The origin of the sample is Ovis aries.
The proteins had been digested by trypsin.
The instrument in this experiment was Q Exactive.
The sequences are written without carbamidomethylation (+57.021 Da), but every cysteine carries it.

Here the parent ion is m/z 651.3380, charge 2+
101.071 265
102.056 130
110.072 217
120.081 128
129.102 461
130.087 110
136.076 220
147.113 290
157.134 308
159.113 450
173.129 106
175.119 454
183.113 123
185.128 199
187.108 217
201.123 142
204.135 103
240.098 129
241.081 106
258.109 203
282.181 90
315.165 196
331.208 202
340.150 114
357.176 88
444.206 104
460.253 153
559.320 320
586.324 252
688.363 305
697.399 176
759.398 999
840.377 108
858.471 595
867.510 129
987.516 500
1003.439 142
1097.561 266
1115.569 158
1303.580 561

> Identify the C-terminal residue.
R = arginine.

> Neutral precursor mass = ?
First m/z − 1.00728, then × 2: 1300.661 Da.

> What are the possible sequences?
SVQEVAEVEGVR (confidence 0.99)

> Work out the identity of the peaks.
imm(Q) = 101.071 | imm(E) = 102.056 | a2 = 159.113 | y1 = 175.119 | b2 = 187.108 | int(QE-H2O) = 240.098 | int(QE) = 258.109 | b3 = 315.165 | y3 = 331.208 | int(VQE) = 357.176 | b4 = 444.206 | y4 = 460.253 | y5 = 559.320 | y6 = 688.363 | y7 = 759.398 | y8 = 858.471 | y9 = 987.516 | y10-H2O = 1097.561 | y10 = 1115.569